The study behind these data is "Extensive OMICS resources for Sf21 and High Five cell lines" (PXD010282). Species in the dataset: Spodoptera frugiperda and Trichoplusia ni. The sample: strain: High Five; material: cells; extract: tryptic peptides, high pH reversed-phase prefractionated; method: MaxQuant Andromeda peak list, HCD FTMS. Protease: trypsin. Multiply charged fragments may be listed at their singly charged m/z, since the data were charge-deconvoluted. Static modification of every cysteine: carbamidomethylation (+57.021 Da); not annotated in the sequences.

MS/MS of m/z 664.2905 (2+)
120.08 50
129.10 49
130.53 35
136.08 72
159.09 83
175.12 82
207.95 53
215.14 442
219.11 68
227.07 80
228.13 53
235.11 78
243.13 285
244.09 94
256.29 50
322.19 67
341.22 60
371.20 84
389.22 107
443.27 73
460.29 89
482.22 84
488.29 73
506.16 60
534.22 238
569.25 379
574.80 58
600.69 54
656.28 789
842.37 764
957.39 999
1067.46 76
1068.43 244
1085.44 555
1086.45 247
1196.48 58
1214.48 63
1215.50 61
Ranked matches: {"LEQDWSSCFR": "very strong"}
Monoisotopic mass: 1326.5663 Da
Error: +0.1 ppm
Backbone bonds with an ion: 9 of 9
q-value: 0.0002
Observed mass: 1326.566 Da
Residues whose order the peaks leave open: none
Peaks accounted for:
- imm(F), 120.08
- imm(W), 159.09
- y1, 175.12
- a2, 215.14
- b2, 243.13
- QD internal, 244.09
- y2, 322.19
- b3, 371.20
- y3, 482.22
- y8-H2O²⁺, 534.22
- y4, 569.25
- y5, 656.28
- y6, 842.37
- y7, 957.39
- y8-NH3, 1068.43
- y9-H2O, 1196.48
- y9, 1214.48